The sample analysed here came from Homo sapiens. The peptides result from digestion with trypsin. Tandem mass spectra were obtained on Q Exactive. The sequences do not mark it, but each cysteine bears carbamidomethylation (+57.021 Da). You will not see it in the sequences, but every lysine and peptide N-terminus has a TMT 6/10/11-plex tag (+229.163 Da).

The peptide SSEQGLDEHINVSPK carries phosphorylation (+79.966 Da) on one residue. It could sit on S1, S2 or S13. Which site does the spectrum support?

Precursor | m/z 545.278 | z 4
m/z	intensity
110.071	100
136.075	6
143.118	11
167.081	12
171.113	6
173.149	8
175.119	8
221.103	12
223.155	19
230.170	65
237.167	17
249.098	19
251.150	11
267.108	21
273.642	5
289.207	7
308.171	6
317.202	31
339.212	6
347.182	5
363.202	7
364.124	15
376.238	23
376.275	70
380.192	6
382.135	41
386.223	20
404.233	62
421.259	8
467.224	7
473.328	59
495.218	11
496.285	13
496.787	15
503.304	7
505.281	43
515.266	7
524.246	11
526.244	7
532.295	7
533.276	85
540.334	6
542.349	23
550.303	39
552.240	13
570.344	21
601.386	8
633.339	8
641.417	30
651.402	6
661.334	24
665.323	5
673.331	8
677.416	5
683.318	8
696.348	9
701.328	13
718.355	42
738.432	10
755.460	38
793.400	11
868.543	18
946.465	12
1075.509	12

There is a fit between b2 at 404.233, b3 at 533.276 and b5 at 718.355 and S13, and none between b2 at 404.233, b3 at 533.276 and b5 at 718.355 and S2. The modification must be on S13, not on S1, to fit b2 at 404.233, b3 at 533.276 and b5 at 718.355. It is on S13, making the peptide SSEQGLDEHINVS[Phospho]PK.

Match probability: 99%
Explained peaks: 376.275 is y1; 473.328 is y2; 237.167 is y2++; 317.202 is b1; 404.233 is b2; 533.276 is b3; 661.334 is b4; 718.355 is b5; 946.465 is b7; 1075.509 is b8; 542.349 is y3-H3PO4; 641.417 is y4-H3PO4; 755.460 is y5-H3PO4; 868.543 is y6-H3PO4; 503.304 is y7-H3PO4++; 665.323 is y9-H2O++; 386.223 is b2-H2O; 515.266 is b3-H2O; 701.328 is b5-NH3; 289.207 is a1; 376.238 is a2; 505.281 is a3; 633.339 is a4; 143.118 is GL-CO internal; 171.113 is GL internal; 223.155 is HI-CO internal; 249.098 is EH-H2O internal; 251.150 is HI internal; 267.108 is EH internal; 364.124 is VS[Phospho]P internal; 380.192 is EHI internal; 382.135 is DEH internal; 495.218 is LDEH internal; 110.071 is imm(H); 230.170 is tag ion